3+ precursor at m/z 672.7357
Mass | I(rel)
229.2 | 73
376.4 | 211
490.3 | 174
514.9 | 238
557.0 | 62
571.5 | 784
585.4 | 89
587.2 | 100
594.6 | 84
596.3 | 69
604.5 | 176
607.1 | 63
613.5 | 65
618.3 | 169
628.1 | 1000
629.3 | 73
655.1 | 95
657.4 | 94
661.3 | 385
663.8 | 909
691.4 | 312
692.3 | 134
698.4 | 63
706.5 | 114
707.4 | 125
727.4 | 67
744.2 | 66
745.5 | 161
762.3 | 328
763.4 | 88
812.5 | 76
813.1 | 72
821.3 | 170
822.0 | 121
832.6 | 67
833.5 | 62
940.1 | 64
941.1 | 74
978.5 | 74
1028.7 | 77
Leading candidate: (tmt)-VAPTFSPVLIASNNK(tmt) [high, 99%]
Modified residues: a TMT 6/10/11-plex tag on the N-terminus and a TMT 6/10/11-plex tag on K15
Chemical formula: C87[13C]8H156N20[15N]2O25
Calculated mass: 2015.1821 Da
Cleavages seen: 9 of 14
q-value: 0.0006
From protein: Outer membrane protein (PAPYR_5865, A0ABQ8UGU1)
Residues: 10032-10046
Species: Paratrimastix pyriformis
Neutral mass: 2015.185 Da
Stretches of unproven order: V1-F5, P7-V8
Annotation:
m/z 376.4: y1
m/z 490.3: y2
m/z 604.5: y3
m/z 691.4: y4
m/z 762.3: y5
m/z 745.5: b5
m/z 832.6: b6
m/z 1028.7: b8
m/z 514.9: b8(2+)
m/z 571.5: b9(2+)
m/z 628.1: b10(2+)
m/z 663.8: b11(2+)
m/z 707.4: b12(2+)
m/z 821.3: b14(2+)
m/z 692.3: y4 iso1
m/z 763.4: y5 iso1

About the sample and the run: organism=Paratrimastix pyriformis. Experimental condition: material: cells; tmt channels: differential centrifugation subcellular fractions (LOPIT). Proteins were digested with trypsin. These are CID spectra acquired on Orbitrap Fusion. MS2 resolution: low (0.5 m/z tolerance).